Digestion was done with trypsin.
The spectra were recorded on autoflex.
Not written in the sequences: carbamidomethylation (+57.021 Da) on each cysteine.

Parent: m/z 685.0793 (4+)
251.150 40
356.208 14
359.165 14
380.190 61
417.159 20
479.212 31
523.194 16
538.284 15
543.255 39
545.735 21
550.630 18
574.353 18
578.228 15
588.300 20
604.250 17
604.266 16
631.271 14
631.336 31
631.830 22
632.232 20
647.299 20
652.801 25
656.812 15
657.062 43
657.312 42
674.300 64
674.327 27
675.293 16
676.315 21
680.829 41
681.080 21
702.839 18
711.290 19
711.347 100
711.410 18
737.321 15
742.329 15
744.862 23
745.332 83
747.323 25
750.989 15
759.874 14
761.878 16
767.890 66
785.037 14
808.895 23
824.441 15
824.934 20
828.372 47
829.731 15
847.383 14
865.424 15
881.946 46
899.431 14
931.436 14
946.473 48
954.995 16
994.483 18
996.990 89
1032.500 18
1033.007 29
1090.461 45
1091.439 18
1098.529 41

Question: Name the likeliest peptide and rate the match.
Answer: IHEYMATEDLICHLQGDHSVLQK (99%)

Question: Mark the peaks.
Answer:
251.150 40 b2
356.208 14 y6^2
359.165 14 unassigned
380.190 61 b3
417.159 20 internal ATED
479.212 31 b8-H2O^2
523.194 16 unassigned
538.284 15 unassigned
543.255 39 b4
545.735 21 b9^2
550.630 18 unassigned
574.353 18 y5
578.228 15 unassigned
588.300 20 y15^3
604.250 17 unassigned
604.266 16 unassigned
631.271 14 unassigned
631.336 31 y11^2
631.830 22 unassigned
632.232 20 unassigned
647.299 20 unassigned
652.801 25 unassigned
656.812 15 y22^4
657.062 43 y22^4 M+1
657.312 42 y22^4 M+2
674.300 64 b5
674.327 27 unassigned
675.293 16 unassigned
676.315 21 b17^3
680.829 41 parent-NH3^4
681.080 21 parent-NH3^4 M+1
702.839 18 y12-NH3^2
711.290 19 unassigned
711.347 100 y12^2
711.410 18 y6
737.321 15 unassigned
742.329 15 unassigned
744.862 23 unassigned
745.332 83 b6
747.323 25 unassigned
750.989 15 b19^3
759.874 14 unassigned
761.878 16 unassigned
767.890 66 y13^2
785.037 14 unassigned
808.895 23 unassigned
824.441 15 y14^2
824.934 20 unassigned
828.372 47 b7-H2O
829.731 15 y21^3
847.383 14 unassigned
865.424 15 unassigned
881.946 46 y15^2
899.431 14 unassigned
931.436 14 unassigned
946.473 48 y16^2
954.995 16 unassigned
994.483 18 y9-NH3
996.990 89 y17^2
1032.500 18 y18^2
1033.007 29 y18^2 M+1
1090.461 45 b9
1091.439 18 unassigned
1098.529 41 unassigned